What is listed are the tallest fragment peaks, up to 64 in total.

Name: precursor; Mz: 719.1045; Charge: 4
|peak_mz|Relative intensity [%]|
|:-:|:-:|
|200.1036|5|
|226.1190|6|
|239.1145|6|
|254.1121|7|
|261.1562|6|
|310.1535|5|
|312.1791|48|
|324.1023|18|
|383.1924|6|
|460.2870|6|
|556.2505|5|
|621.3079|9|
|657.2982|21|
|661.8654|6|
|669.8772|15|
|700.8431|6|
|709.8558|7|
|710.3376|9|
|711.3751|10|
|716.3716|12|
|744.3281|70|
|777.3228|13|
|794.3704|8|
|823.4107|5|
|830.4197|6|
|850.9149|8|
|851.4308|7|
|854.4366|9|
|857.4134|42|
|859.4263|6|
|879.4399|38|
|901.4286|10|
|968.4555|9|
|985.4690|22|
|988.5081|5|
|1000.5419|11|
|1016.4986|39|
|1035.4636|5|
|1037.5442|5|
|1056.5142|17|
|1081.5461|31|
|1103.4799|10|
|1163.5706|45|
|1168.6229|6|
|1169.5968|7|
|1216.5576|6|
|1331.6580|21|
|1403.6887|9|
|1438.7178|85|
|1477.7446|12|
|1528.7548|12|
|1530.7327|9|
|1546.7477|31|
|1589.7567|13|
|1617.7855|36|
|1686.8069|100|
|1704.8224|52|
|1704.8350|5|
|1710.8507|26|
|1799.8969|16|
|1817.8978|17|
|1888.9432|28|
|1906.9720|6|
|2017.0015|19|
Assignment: DRPTFVYHFPASQASLAQISTEDHR, high
Mods: none
Calculated mass: 2872.3893 Da
Error: -0.1 ppm
Explained intensity: 66%
Backbone bonds with an ion: 16 of 24
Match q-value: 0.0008
Peak assignments: [(312.1791, "y2"), (556.2505, "y4"), (657.2982, "y5"), (744.3281, "y6"), (857.4134, "y7"), (985.4690, "y8"), (1056.5142, "y9"), (1169.5968, "y10"), (1710.8507, "y16"), (716.3716, "b6"), (879.4399, "b7"), (1016.4986, "b8"), (1163.5706, "b9"), (1331.6580, "b11"), (709.8558, "b12 2+"), (1546.7477, "b13"), (1617.7855, "b14"), (1704.8224, "b15"), (1817.8978, "b16"), (1888.9432, "b17"), (2017.0015, "b18"), (968.4555, "y8-NH3"), (700.8431, "b12-H2O 2+"), (1528.7548, "b13-H2O"), (1686.8069, "b15-H2O"), (1799.8969, "b16-H2O"), (988.5081, "a8"), (200.1036, "int. QA")]

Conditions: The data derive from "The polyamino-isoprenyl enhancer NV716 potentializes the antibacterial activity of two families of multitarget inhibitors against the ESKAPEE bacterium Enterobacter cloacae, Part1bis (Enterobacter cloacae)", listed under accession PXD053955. The biological source of the sample is Enterobacter cloacae. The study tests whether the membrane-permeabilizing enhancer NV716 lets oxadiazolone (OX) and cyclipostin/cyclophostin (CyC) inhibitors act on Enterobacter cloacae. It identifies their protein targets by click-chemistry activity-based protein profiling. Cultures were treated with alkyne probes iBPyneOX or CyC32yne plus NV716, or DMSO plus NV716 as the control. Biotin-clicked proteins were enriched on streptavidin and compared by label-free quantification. Recorded for this sample: strain: ATCC 23355; material: cell lysate; extract: streptavidin enrichment of click-labelled proteins. Digestion was done with trypsin. Mass spectrometer: Q Exactive Plus. Fragment peaks have been charge-reduced to 1+ wherever their charge could be determined.